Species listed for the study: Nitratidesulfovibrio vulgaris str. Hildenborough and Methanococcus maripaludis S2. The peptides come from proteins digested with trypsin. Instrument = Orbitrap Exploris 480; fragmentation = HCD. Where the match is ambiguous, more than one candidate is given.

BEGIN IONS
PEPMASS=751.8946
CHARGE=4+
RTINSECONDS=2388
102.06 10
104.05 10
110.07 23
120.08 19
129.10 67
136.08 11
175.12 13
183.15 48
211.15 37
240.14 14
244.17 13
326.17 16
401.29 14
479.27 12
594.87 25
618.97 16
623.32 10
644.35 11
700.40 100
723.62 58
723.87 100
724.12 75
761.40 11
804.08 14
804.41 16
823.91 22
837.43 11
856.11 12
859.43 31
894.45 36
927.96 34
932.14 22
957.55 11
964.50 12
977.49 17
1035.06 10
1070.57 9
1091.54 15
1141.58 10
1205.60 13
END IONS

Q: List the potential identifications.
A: IPLDGVEVEVVHASEVAGMDEKPSDILR
How sure: almost certain

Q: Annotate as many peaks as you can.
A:
700.40  y6+
723.87  y27++++ 13C
724.12  y27++++ 13C2
723.62  y27++++
183.15  a2+
211.15  b2+
894.45  y25+++
927.96  y17++
859.43  y16++
110.07  immonium H
823.91  y15++
932.14  y26+++
977.49  y18++
326.17  int PLD
618.97  y17+++
1091.54  y20++
401.29  y3+
804.08  y22+++
175.12  y1+
1205.60  y22++
856.11  y24+++
964.50  y27+++
479.27  y8++
957.55  y8+
644.35  b12++
837.43  b16++
104.05  immonium M
102.06  immonium E